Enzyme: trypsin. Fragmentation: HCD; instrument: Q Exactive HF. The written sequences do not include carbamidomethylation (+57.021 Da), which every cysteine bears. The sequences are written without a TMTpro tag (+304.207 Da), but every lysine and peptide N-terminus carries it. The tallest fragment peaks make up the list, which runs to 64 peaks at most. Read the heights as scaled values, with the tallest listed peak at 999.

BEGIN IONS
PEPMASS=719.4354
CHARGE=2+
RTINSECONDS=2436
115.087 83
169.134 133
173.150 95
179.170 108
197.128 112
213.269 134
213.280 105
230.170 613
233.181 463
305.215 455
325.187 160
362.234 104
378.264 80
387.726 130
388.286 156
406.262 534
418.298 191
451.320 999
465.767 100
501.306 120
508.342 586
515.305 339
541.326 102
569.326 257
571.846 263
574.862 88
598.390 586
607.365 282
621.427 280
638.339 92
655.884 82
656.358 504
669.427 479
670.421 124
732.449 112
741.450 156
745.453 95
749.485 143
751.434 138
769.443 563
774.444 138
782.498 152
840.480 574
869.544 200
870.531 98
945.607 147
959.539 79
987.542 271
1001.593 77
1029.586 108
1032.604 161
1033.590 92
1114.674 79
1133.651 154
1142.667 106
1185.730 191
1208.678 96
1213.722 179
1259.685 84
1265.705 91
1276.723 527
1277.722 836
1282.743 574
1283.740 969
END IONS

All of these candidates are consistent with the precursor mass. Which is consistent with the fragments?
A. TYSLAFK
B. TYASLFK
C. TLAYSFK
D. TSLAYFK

TYSLAFK, option A. The matched b and y ions number 11 for A, 8 for B, 6 for C and 6 for D.

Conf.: 0.99
Labelled peaks: whole tag at 305.215 | a1 at 378.264 | b1 at 406.262 | y1 at 451.320 | a2 at 541.326 | b2 at 569.326 | y2 at 598.390 | b3 at 656.358 | y3 at 669.427 | a4 at 741.450 | b4-H2O at 751.434 | b4 at 769.443 | b5 at 840.480 | y5 at 869.544 | b6 at 987.542 | y6 at 1032.604